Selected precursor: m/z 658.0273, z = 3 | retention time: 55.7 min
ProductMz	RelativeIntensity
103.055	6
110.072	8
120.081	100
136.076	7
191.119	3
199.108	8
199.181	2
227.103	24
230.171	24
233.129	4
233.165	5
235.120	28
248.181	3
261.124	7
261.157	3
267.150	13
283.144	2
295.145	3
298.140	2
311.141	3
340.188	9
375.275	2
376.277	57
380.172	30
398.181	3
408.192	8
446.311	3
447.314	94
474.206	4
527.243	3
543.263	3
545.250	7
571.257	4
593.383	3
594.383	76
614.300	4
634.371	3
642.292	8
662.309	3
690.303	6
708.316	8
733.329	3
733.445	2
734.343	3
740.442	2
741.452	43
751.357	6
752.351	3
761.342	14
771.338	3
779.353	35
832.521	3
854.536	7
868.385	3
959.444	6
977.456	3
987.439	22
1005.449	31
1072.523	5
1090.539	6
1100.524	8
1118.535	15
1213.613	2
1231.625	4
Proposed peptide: HPYFYAPELLFFAK(tmt) - very high, 99%
PTMs: a TMT 6/10/11-plex tag on K14
Molecular formula: C98[13C]4H139N18[15N]O21
Intensity explained: 91%
Precursor neutral mass: 1971.060 Da
Stretches of unproven order: H1-P2, P7-E8
Matched peaks: {"y1": 376.277, "y2": 447.314, "y3": 594.383, "y4": 741.452, "y5": 854.536, "b2": 235.120, "b3": 398.181, "b4": 545.250, "b5": 708.316, "b6": 779.353, "b8": 1005.449, "b9": 1118.535, "b10": 1231.625, "b3-H2O": 380.172, "b4-H2O": 527.243, "b5-H2O": 690.303, "b6-H2O": 761.342, "b8-H2O": 987.439, "b9-H2O": 1100.524, "b10-H2O": 1213.613, "a6": 751.357, "a8": 977.456, "a9": 1090.539, "internal PE-CO": 199.108, "internal PE": 227.103, "internal PY-CO": 233.129, "internal PY": 261.124, "internal FF-CO": 267.150, "internal YF-CO": 283.144, "internal FF": 295.145, "internal APE": 298.140, "internal YF": 311.141, "internal PEL": 340.188, "internal PYF": 408.192, "internal YFY": 474.206, "internal PYFY": 571.257, "internal PYFYA": 642.292, "imm(H)": 110.072, "imm(F)": 120.081, "imm(Y)": 136.076, "whole tag": 230.171}

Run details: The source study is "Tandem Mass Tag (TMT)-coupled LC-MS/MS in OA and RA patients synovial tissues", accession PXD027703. Origin (species): Homo sapiens. For digestion, trypsin was used. Spectra were recorded on Q Exactive using HCD fragmentation.